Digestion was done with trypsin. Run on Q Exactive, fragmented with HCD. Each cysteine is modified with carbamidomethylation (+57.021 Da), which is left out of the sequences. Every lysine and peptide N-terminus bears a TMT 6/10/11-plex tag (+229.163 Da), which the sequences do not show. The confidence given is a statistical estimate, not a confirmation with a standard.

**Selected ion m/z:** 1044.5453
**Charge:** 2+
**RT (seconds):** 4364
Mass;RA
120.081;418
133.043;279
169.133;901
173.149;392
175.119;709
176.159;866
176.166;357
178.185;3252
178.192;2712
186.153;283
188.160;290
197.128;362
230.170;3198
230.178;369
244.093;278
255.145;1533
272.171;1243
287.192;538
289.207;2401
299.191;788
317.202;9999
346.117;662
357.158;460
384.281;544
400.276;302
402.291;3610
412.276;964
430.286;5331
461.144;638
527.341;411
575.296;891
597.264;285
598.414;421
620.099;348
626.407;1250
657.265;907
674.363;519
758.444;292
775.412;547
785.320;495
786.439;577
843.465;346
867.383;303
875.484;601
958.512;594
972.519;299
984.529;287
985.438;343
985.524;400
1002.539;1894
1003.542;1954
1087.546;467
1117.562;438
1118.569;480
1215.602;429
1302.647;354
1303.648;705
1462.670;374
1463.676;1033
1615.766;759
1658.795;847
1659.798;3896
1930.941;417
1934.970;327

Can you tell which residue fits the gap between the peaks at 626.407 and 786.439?
The gap is 160.032, which matches cysteine (C) with carbamidomethylation, residue mass 160.031.

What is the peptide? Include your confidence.
- SIPVCGQDQVTVAMTPR (0.99)

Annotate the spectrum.
175.119 y1+
272.171 y2+
575.296 y5+
674.363 y6+
775.412 y7+
1002.539 y9+
1117.562 y10+
1302.647 y12+
1462.670 y13+
1658.795 y15+
317.202 b1+
430.286 b2+
527.341 b3+
626.407 b4+
786.439 b5+
843.465 b6+
255.145 y2-NH3+
984.529 y9-H2O+
412.276 b2-H2O+
289.207 a1+
402.291 a2+
598.414 a4+
758.444 a5+
169.133 int(PV-CO)
197.128 int(PV)
244.093 int(QD)
346.117 int(CGQ)
357.158 int(PVC)
461.144 int(CGQD)
657.265 int(PVCGQD)
133.043 C(cam) immonium
230.170 intact tag
1003.542 y9+ M+1
1118.569 y10+ M+1